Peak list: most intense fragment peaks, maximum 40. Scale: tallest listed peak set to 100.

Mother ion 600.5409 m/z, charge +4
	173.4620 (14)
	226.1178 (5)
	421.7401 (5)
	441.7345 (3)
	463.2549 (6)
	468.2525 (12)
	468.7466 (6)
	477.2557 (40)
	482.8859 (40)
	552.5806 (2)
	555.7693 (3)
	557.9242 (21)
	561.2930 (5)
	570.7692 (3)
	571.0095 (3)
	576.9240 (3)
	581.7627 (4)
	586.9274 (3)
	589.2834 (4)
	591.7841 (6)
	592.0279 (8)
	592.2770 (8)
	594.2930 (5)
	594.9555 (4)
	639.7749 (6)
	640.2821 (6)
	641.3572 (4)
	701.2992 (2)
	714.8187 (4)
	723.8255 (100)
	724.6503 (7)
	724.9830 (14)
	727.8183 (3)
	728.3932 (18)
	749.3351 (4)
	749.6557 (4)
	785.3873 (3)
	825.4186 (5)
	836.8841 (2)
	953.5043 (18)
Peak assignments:
internal PQ	226.1178
b10-H2O²⁺	468.2525
b10-NH3²⁺	468.7466
b10²⁺	477.2557
y14³⁺	482.8859
y16³⁺	557.9242
b12²⁺	561.2930
y17³⁺	586.9274
y12²⁺	639.7749
y12²⁺ iso1	640.2821
b7	641.3572
y14-H2O²⁺	714.8187
y14²⁺	723.8255
b8	728.3932
y6	749.3351
b10	953.5043
Possible sequences:
- KLAAGAESPQPASGNSPSEDDRSK 60%
- anything else 40%

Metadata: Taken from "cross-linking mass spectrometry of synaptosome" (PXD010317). Material from Mus musculus was analysed. Experimental condition: run type: fraction series; strain: C57BL/6; material: hippocampus; extract: synaptosome fraction; treatment: DSSO cross-linking; fraction: SCX fraction 17. Protease for the digest: trypsin. Acquired on LTQ Orbitrap Elite with CID.